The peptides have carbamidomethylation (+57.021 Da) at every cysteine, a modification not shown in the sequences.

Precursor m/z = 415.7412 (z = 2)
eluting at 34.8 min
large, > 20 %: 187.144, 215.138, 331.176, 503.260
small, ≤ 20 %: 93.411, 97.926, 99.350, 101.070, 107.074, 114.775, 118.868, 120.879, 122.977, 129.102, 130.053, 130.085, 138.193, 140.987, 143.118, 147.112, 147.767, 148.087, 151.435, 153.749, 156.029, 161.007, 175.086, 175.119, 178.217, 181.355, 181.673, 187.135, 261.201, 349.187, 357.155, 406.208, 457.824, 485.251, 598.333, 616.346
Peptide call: TLIPGW[Oxidation]K
Reliability: probable, 90%
Theoretical neutral mass: 829.4698 Da; Bond coverage: 5 of 6; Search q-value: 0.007; Protein match: Peptidyl-prolyl cis-trans isomerase (Fjoh_4997, A5F9W9); Observed mass: 829.468 Da; Order not shown by the fragments: T1-L2
Peak assignments: 147.112 is y1 | 349.187 is y2 | 406.208 is y3 | 503.260 is y4 | 616.346 is y5 | 215.138 is b2 | 129.102 is y1-H2O | 130.085 is y1-NH3 | 331.176 is y2-H2O | 485.251 is y4-H2O | 187.144 is a2 | 357.155 is internal PGW[Oxidation]

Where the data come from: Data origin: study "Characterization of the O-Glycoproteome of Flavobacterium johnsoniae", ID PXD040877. The material is from Flavobacterium johnsoniae UW101. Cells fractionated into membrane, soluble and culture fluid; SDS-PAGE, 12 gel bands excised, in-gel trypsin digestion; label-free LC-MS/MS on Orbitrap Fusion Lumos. The sample: strain: UW101; extract: SDS-PAGE gel bands, trypsin digest. Protease: trypsin. Instrument | Orbitrap Fusion Lumos.